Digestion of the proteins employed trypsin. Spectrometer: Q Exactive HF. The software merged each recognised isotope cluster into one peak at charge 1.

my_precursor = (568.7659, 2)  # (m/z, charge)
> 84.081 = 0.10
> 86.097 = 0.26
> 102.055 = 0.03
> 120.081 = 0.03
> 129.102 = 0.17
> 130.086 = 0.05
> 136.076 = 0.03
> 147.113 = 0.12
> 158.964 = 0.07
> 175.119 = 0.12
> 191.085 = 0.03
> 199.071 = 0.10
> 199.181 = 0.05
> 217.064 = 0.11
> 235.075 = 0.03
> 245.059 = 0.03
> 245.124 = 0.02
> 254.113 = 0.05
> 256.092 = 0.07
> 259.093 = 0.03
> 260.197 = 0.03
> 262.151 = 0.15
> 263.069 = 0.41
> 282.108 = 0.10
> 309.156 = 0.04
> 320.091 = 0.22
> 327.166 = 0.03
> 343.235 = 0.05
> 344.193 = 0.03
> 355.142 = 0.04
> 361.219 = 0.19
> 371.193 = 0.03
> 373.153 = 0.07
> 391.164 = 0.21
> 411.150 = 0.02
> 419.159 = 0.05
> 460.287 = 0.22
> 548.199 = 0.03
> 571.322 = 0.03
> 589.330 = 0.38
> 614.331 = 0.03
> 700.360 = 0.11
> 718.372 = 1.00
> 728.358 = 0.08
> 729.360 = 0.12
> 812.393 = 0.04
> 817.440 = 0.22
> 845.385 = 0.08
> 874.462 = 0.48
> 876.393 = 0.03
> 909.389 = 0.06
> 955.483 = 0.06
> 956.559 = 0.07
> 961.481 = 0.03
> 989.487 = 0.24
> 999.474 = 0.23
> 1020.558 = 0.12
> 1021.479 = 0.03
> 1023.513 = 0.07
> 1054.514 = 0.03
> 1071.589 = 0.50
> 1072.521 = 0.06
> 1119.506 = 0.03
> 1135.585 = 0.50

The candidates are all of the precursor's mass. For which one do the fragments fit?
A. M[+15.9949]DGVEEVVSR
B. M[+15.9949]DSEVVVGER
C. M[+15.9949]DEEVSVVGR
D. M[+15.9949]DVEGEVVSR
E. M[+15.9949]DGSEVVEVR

A
Series b and y, matched ions: 13 for A, 4 for B, 4 for C, 9 for D and 6 for E.

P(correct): 0.99
Fragment annotation: y6 718.372 | y8 874.462 | b2 263.069 | y5 589.330 | y9 989.487 | y4 460.287 | y7 817.440 | b3 320.091 | a4 391.164 | y3 361.219 | y2 262.151 | y1 175.119 | y6-H2O 700.360 | b2-CH4SO 199.071 | b3-CH4SO 256.092 | b4 419.159 | E immonium 102.055 | EE internal 259.093 | y5-H2O 571.322 | y3-NH3 344.193 | b2-H2O 245.059 | a2 235.075 | b5 548.199 | y2-NH3 245.124